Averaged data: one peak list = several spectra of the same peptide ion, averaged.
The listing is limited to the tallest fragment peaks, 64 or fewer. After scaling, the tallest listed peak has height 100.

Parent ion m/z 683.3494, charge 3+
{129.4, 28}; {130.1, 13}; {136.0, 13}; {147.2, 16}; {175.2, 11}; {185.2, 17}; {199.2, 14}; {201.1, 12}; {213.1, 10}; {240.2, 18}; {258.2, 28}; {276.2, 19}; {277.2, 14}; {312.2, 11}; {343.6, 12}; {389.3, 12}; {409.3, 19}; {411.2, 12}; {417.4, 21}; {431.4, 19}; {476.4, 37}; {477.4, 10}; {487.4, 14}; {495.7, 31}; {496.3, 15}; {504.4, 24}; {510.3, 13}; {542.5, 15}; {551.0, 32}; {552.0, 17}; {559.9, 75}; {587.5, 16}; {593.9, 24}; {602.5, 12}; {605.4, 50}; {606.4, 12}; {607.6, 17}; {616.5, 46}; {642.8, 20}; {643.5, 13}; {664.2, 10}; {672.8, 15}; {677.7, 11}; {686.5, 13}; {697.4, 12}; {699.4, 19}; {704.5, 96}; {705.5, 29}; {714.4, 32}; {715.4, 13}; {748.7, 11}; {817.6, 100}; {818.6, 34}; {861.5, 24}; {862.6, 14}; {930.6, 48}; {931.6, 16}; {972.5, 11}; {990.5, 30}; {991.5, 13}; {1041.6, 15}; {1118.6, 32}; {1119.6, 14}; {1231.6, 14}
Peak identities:
ion	m/z
y1 +K	147.2
y2 +E	276.2
y3 +L	389.3
y4 +S	476.4
y5 +E	605.4
y6 +V	704.5
y7 +L	817.6
y8 +L	930.6
b4	510.3
b6 +GF	714.4
b7 +F	861.5
b7^2+	431.4
b8 +E	990.5
b8^2+	495.7
b9 +Q	1118.6
b9^2+	559.9
b10 +L	1231.6
b10^2+	616.5
y5-H2O	587.5
b2-H2O	240.2
b6-NH3	697.4
b8-H2O	972.5
b9-H2O^2+	551.0
b10-H2O^2+	607.6
b11-H2O^2+	664.2
b2 or y2-H2O	258.2
y6-H2O or a6	686.5
precursor-H2O^3+	677.7
y4 isotope	477.4
y5 isotope	606.4
y6 isotope	705.5
b6 isotope	715.4
y7 isotope	818.6
b7 isotope	862.6
y8 isotope	931.6
b8 isotope	991.5
b9 isotope	1119.6
Candidate peptides:
1) KEDHGFFEQLLVESLEK - 0.99
PTMs: none
Formula: C93H142N22O30
Backbone bonds with an ion: 12 of 16

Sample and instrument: The sample was sourced from Zea mays. The fragments were produced by HCD. MS2 resolution: low (0.5 m/z tolerance).